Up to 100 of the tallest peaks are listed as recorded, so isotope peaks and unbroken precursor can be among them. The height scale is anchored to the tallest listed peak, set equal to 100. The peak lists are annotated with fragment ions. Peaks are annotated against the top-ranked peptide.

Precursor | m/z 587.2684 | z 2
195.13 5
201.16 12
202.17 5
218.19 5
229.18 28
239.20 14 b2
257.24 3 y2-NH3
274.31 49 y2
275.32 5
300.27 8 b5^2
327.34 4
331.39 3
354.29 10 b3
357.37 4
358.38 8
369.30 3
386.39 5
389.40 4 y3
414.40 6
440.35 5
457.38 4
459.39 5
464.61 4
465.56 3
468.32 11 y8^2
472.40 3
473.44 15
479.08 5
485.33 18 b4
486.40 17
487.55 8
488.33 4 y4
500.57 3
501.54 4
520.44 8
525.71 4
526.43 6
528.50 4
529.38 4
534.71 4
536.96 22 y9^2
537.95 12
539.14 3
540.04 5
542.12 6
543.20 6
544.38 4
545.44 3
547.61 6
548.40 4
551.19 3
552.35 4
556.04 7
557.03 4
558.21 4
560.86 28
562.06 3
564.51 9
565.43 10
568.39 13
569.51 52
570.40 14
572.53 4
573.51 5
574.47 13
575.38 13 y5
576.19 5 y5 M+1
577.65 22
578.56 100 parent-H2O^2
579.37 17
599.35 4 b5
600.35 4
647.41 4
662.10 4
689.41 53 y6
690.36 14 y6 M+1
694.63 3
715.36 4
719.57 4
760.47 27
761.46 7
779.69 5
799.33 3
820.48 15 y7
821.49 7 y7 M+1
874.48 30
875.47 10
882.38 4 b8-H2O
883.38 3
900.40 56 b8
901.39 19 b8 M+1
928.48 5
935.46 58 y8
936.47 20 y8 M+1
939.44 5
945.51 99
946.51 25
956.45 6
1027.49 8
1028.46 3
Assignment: THDMNSVDVR (confident)
Modifications: none
Molecular formula: C46H76N16O18S
Calculated mass: 1172.5244 Da
Precursor mass error: -1.9 ppm
Explained intensity: 42%
Observed mass: 1172.522 Da
Order not shown by the fragments: V9-R10

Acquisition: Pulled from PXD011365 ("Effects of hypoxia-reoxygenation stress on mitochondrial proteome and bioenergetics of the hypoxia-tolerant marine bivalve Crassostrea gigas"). Sample: Magallana gigas. Recorded for this sample: material: gill mitochondria; extract: phosphoprotein-enriched mitochondrial proteins. Proteins were subjected to digestion with trypsin. Fragment tolerance: 0.5 m/z.